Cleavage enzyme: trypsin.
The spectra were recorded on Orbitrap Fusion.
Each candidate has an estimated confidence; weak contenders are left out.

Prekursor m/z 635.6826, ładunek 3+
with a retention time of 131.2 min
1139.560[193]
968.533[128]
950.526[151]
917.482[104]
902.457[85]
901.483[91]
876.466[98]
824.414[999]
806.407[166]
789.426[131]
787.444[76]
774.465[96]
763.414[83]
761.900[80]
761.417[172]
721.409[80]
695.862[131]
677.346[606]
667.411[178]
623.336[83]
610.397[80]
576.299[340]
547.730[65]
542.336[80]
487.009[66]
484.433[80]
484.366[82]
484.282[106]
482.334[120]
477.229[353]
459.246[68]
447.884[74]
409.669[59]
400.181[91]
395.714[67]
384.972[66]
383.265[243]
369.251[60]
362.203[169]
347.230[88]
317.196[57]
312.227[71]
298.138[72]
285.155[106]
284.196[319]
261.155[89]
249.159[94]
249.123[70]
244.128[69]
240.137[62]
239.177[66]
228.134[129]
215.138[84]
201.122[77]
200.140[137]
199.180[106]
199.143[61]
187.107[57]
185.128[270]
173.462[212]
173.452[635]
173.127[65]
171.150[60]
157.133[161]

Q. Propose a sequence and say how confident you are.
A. LAVVVQGVDSLFTVDTNK (99%)

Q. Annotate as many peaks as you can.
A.
157.133	a2
171.150	VV-CO internal
173.127	SL-CO internal
185.128	b2
199.143	VV internal
200.140	VQ-CO internal
201.122	SL internal
228.134	VQ internal
244.128	y2-NH3
249.123	FT internal
261.155	y2
284.196	b3
285.155	VQG internal
362.203	y3
369.251	AVVV internal
383.265	b4
400.181	QGVD internal
477.229	y4
482.334	b5
576.299	y5
610.397	b6
667.411	b7
677.346	y6
806.407	y7-H2O
824.414	y7
950.526	b10-H2O
968.533	b10
1139.560	y10